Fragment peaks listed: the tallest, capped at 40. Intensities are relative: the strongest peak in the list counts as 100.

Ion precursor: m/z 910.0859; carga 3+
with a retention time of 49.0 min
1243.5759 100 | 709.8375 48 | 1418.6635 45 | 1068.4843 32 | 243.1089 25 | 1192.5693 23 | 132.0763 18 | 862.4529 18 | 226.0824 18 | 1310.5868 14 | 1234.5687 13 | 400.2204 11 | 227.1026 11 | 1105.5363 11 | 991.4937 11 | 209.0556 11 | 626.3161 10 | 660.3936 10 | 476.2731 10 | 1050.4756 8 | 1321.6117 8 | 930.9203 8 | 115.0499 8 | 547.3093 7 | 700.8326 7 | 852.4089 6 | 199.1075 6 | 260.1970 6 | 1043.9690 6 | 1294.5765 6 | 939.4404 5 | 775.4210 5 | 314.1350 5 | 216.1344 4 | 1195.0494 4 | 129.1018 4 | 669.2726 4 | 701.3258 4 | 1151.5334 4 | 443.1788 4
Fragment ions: {"260.1970": "y2 +LK", "476.2731": "y4 +SE", "547.3093": "y5 +A", "660.3936": "y6 +L", "775.4210": "y7 +D", "862.4529": "y8 +S", "991.4937": "y9 +E", "1105.5363": "y10 +N", "1192.5693": "y11 +S", "1321.6117": "y12 +E", "1418.6635": "y13 +P", "709.8375": "y13²⁺", "930.9203": "y17²⁺", "1043.9690": "y19²⁺ +PE", "1151.5334": "y21²⁺ +SK", "1195.0494": "y22²⁺ +S", "1243.5759": "y23²⁺ +P", "243.1089": "b2 +NQ", "1310.5868": "b12", "129.1018": "y1-H2O", "700.8326": "y13-H2O²⁺", "701.3258": "y13-NH3²⁺", "1234.5687": "y23-H2O²⁺", "226.0824": "b2-NH3", "199.1075": "int(PE-CO)", "216.1344": "int(SK)", "227.1026": "int(PE)", "314.1350": "int(PES)", "400.2204": "int(PSSK)", "443.1788": "int(EPES)", "626.3161": "int(PSSKPE)", "669.2726": "int(PEPESE)"}
Candidate peptides: {"NQPSSKPEPESEPESNESDLASELK": 0.99}
Calculated mass: 2727.2359 Da | Mass error: -0.0 ppm | Bond coverage: 16 of 24 | Organism: Pisum sativum | Measured neutral mass: 2727.236 Da | Residues whose order the peaks leave open: N1-Q2, S5-K6, P7-E8, P9-E12, S22-E23, L24-K25

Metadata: The sample derives from Lathyrus oleraceus. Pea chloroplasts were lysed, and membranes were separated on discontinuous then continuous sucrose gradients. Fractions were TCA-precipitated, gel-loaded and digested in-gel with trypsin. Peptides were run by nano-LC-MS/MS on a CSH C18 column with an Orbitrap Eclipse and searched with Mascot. Conditions of this sample: material: chloroplast membrane fraction; extract: sucrose gradient membrane fraction, in-gel tryptic digest. Proteins were proteolysed with trypsin. Note that the instrument was Orbitrap Eclipse.